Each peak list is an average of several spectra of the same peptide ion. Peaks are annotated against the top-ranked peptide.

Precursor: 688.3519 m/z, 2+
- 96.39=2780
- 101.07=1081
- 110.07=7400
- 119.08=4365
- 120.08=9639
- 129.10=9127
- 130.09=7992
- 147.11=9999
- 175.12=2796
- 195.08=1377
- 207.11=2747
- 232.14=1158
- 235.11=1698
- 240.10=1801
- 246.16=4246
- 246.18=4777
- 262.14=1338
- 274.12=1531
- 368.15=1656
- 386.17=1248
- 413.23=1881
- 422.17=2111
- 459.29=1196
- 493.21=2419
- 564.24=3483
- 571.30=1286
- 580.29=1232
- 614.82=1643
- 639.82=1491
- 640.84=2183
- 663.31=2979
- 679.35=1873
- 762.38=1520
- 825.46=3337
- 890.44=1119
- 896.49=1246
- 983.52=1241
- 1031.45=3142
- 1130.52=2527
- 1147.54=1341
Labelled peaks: 147.11 y1, 120.08 imm. F, 129.10 y1-H2O, 130.09 y1-NH3, 110.07 imm. H, 246.18 y2, 825.46 y9, 1031.45 b12, 207.11 a2, 1130.52 b13, 413.23 y9^2+, 679.35 p-H2O^2+, 235.11 b2, 614.82 y14^2+, 274.12 b3-H2O, 571.30 y13^2+, 896.49 y10, 983.52 y11, 459.29 y5
Hits:
  FSGTSAHGTAGGVVK | secure
Modified residues: none; Cleavages seen: 9 of 14; Residues the ladder does not order: G3-T4, H7-A10

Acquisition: Sample source (organism): Escherichia coli. Spectra were acquired by HCD fragmentation.